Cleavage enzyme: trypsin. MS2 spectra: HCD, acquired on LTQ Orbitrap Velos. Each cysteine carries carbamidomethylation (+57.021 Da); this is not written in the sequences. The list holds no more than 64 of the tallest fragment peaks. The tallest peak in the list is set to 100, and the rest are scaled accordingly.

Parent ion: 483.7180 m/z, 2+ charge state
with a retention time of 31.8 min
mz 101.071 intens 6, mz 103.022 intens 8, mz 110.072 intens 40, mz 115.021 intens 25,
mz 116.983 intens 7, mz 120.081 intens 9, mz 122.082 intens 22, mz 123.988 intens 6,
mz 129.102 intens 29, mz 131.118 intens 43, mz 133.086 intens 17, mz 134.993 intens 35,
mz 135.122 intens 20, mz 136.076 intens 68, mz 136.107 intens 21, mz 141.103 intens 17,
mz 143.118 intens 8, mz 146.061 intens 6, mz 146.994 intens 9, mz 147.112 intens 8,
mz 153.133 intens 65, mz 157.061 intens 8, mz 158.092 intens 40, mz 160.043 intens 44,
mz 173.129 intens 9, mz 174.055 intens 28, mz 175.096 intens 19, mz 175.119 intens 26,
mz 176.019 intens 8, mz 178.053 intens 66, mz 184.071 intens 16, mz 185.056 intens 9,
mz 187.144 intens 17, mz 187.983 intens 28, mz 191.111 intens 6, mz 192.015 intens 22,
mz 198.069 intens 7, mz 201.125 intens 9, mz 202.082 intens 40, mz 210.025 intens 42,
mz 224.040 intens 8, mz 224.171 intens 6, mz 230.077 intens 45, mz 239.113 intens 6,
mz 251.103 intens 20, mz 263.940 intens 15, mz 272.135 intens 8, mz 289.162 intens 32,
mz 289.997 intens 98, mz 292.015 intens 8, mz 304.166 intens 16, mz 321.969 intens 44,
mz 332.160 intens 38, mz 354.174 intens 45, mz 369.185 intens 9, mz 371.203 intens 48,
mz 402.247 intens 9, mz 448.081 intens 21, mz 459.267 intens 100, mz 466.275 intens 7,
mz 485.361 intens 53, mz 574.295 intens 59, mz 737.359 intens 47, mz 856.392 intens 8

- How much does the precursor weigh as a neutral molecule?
  965.421 Da; that is (m/z − 1.00728) times 2.

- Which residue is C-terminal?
  It is arginine (R).

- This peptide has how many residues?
  A total of 9 residues.

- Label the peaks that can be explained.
  175.119 -> y1 +R, 289.162 -> y3 +GG, 402.247 -> y4 +I, 459.267 -> y5 +G, 574.295 -> y6 +D, 737.359 -> y7 +Y, 369.185 -> y7^2+, 230.077 -> b2 +ND, 158.092 -> y1-17, 272.135 -> y3-17, 202.082 -> a2, 136.076 -> Imm-Y

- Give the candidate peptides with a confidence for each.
  NDYDGIGGR
Reliability: almost certain, 99%

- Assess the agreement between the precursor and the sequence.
  The m/z should be 483.7174 in theory, so the error is +1.2 ppm.

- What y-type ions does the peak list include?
  y1, y3, y4, y5, y6 and y7.

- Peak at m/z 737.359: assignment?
  m/z: 737.359 | Ion: y7 | Description: the last 7 residues (YDGIGGR), charge 1+